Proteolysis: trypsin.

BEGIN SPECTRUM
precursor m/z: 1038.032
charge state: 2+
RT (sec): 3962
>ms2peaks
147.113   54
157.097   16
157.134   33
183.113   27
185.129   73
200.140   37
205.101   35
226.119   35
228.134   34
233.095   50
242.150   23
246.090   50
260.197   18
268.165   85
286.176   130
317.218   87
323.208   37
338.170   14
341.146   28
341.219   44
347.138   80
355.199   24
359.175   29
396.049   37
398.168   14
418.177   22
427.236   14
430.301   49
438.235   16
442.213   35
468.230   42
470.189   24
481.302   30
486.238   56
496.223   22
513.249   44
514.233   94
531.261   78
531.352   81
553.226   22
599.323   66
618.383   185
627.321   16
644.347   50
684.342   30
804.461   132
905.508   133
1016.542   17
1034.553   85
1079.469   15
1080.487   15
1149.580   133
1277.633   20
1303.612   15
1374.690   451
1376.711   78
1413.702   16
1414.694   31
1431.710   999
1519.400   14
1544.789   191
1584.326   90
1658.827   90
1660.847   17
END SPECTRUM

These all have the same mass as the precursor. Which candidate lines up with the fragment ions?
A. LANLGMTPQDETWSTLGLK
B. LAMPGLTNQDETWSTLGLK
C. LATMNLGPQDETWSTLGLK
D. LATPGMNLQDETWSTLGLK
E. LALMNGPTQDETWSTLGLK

C, namely LATMNLGPQDETWSTLGLK. b and y ions that find a matching peak: 13 for A, 12 for B, 19 for C, 13 for D and 12 for E.

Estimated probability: 99%
Identified fragments:
y13	1431.710
y12	1374.690
y14	1544.789
y6	618.383
y8	905.508
y10	1149.580
y7	804.461
b3	286.176
b5-17	514.233
y15	1658.827
y3	317.218
b3-18	268.165
y9	1034.553
y5	531.352
internal TMN	347.138
b5	531.261
b2	185.129
y1	147.113
internal TM	233.095
b6	644.347
internal MN	246.090
y4	430.301
b5-18	513.249
internal NL-28	200.140
internal PQ	226.119
internal TM-28	205.101
internal NL	228.134
a2	157.134
y13-17	1414.694
b7-17	684.342
internal MNL	359.175
internal PQD	341.146
internal PQDE	470.189
internal ATMN	418.177
y11	1277.633
y2	260.197
y9-18	1016.542
b6-17	627.321
y13-18	1413.702
internal GPQD	398.168